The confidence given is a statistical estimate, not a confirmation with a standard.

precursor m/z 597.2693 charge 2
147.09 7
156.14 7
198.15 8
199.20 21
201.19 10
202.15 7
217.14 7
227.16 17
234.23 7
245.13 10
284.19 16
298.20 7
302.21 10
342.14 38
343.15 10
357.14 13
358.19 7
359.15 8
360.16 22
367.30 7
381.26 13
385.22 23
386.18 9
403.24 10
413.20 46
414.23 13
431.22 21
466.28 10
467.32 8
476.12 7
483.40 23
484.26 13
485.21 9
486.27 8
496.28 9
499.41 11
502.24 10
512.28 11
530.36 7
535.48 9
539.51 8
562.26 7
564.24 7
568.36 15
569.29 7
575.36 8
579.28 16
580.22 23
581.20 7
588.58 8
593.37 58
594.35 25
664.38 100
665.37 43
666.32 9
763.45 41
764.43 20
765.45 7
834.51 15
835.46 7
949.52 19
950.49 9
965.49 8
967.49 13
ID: EDDAVAPDFSK - 0.99
Molecular formula: C51H76N12O21
Calculated monoisotopic mass: 1192.5248 Da
Share of listed intensity explained: 60%
Bond coverage: 9 of 10
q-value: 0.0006
Neutral mass: 1192.524 Da
Stretches of unproven order: E1-D2
Fragment assignments: y_1 = 147.09; b_2-H2O = 227.16; y_2 = 234.23; b_2 = 245.13; b_3-H2O = 342.14; b_3 = 360.16; y_3 = 381.26; a_4 = 403.24; b_4-H2O = 413.20; b_4-H2O M+1 = 414.23; b_4 = 431.22; y_4 = 496.28; a_5 = 502.24; b_5-H2O = 512.28; b_5 = 530.36; y_5-H2O = 575.36; prec-H2O²⁺ = 588.58; y_5 = 593.37; y_5 M+1 = 594.35; y_6 = 664.38; y_6 M+1 = 665.37; y_7 = 763.45; y_7 M+1 = 764.43; y_8 = 834.51; y_8 M+1 = 835.46; y_9 = 949.52; y_9 M+1 = 950.49

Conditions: Sample details: material: plasma extracellular vesicles. Digestion: trypsin. Instrument used: Orbitrap Fusion Lumos. Fragmentation used: HCD. The fragment scans are low resolution (about ±0.5 m/z).